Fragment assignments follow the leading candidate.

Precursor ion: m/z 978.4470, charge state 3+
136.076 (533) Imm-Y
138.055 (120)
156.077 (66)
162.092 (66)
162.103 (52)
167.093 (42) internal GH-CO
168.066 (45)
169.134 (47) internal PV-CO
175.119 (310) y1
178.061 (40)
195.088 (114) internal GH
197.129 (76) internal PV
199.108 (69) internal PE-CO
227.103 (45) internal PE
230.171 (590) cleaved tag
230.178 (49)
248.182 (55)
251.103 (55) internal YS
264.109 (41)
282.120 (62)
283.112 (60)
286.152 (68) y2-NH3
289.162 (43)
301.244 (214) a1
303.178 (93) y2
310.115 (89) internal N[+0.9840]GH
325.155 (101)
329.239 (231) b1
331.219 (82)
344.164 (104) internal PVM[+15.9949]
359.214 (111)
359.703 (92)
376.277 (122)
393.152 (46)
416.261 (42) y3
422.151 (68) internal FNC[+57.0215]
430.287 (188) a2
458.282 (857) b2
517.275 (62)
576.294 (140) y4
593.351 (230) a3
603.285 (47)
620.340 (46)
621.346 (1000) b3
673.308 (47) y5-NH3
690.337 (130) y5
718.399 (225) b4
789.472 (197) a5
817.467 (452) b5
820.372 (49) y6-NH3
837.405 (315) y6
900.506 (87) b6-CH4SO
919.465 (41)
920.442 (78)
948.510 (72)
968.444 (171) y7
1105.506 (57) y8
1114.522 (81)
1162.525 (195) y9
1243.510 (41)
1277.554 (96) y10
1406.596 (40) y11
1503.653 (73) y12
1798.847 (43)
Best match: [+229.1629]-VEYPVM[+15.9949]YSTDPEN[+0.9840]GHMFNC[+57.0215]IQR
Reliability: 70%
Other candidates: [+229.1629]-VEYPVMYSTDP[+15.9949]EN[+0.9840]GHMFNC[+57.0215]IQR - 25%
Organism: Mus musculus; Measured neutral mass: 2932.319 Da

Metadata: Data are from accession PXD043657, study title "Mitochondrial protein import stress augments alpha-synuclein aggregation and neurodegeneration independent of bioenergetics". This one is from Mus musculus. Sample details: material: spinal cord, Triton X-100 insoluble fraction; extract: 0.5% Triton X-100 insoluble fraction. Protease used: trypsin. For these measurements the instrument was Orbitrap Fusion Lumos.